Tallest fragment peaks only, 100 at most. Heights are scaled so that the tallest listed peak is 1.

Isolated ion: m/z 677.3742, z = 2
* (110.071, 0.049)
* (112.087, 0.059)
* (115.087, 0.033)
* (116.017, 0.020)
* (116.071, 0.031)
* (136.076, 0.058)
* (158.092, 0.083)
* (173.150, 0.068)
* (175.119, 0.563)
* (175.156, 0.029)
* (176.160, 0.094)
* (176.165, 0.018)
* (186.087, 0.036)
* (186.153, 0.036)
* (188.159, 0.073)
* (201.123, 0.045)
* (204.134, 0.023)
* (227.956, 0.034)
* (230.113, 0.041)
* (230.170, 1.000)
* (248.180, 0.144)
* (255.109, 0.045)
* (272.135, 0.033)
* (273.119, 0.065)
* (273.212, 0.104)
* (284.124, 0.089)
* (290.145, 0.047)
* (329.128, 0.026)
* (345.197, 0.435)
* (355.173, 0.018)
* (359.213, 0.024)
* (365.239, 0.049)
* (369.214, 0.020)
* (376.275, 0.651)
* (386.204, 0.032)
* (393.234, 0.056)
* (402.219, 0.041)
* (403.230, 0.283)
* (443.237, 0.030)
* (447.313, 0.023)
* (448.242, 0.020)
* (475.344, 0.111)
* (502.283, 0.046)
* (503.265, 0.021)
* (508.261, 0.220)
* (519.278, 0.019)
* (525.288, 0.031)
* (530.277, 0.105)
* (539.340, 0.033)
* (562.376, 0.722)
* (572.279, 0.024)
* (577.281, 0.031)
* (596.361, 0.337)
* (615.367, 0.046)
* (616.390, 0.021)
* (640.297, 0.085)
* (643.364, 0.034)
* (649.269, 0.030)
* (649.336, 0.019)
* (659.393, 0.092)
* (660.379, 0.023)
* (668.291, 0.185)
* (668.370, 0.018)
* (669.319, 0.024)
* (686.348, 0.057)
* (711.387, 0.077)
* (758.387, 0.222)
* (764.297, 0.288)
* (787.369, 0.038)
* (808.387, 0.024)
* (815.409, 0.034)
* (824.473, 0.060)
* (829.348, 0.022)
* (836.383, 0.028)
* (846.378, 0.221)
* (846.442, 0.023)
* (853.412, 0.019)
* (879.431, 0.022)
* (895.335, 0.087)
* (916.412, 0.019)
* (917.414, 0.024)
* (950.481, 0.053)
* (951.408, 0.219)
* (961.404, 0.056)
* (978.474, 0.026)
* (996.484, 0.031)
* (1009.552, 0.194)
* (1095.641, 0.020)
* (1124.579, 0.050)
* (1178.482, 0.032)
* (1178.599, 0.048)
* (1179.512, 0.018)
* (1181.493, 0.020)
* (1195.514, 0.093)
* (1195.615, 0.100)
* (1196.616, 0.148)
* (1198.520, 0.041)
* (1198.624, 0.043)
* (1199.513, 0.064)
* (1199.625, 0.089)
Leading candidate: [+229.1629]-N[+0.9840]GQIDGYK[+229.1629], 99%
Molecular formula: C54[13C]8H98N12[15N]2O19 | Mass error: -0.2 ppm | Explained intensity: 36% | Order not shown by the fragments: none
Peaks accounted for: Y immonium = 136.076 | whole tag = 230.170 | b1+ = 345.197 | y1+ = 376.275 | b2+ = 402.219 | a3+ = 502.283 | b3+ = 530.277 | y2+ = 539.340 | y3+ = 596.361 | a4+ = 615.367 | b4+ = 643.364 | p-H2O++ = 668.370 | y4+ = 711.387 | b5+ = 758.387 | b6+ = 815.409 | y5+ = 824.473 | a7+ = 950.481 | b7+ = 978.474 | y7+ = 1009.552

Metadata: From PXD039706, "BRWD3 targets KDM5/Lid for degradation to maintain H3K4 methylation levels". The sample was obtained from Drosophila melanogaster. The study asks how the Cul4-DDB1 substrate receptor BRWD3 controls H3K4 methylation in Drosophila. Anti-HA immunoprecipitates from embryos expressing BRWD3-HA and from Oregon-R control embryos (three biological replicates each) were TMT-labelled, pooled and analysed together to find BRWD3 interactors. Sample details: material: embryos; time: 18-24 h after egg laying; extract: anti-HA immunoprecipitation; mixed conditions: BRWD3-HA IP and Oregon-R control IP, 3 replicates each. The peptides come from proteins digested with trypsin. Peptides were fragmented with HCD and the spectra were recorded on Orbitrap Fusion.